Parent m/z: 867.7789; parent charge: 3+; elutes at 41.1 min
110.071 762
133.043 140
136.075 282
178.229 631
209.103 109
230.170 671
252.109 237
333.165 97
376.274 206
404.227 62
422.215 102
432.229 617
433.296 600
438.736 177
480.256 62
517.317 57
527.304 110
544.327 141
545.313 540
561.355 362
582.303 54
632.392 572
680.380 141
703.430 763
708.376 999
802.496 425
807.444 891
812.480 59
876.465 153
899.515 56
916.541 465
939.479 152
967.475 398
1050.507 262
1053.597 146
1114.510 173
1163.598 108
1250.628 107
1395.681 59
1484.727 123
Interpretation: [+229.1629]-SDIYVC[+57.0215]M[+15.9949]ISYAHNVAAQGK[+229.1629]
Est. probability: 99%
Modifications: a TMT 6/10/11-plex tag on the N-terminus, carbamidomethylation on C6, oxidation on M7 and a TMT 6/10/11-plex tag on K19
Mass error: +0.6 ppm
Intensity explained: 89%
Backbone bonds with an ion: 14 of 18
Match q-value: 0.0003
Protein match: Rab GDP dissociation inhibitor alpha (Gdi1, P50398)
Protein positions: 330-348
Precursor neutral mass: 2600.315 Da
Labelled peaks: 110.071 immonium H | 133.043 immonium C(cam) | 136.075 immonium Y | 209.103 internal-AH | 230.170 intact tag | 252.109 internal-HN | 376.274 y1 | 422.215 internal-AHNV | 432.229 b2 | 433.296 y2 | 517.317 a3 | 527.304 y8 2+ | 544.327 y3-NH3 | 545.313 b3 | 561.355 y3 | 632.392 y4 | 680.380 a4 | 703.430 y5 | 708.376 b4 | 802.496 y6 | 807.444 b5 | 899.515 y7-NH3 | 916.541 y7 | 939.479 a6 | 967.475 b6 | 1050.507 b7-CH4SO | 1053.597 y8 | 1114.510 b7 | 1163.598 b8-CH4SO | 1250.628 b9-CH4SO | 1484.727 b11-CH4SO

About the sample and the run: The sample was obtained from Rattus norvegicus. Enzyme: trypsin. The mass spectrometer used was Q Exactive, with HCD as the fragmentation method.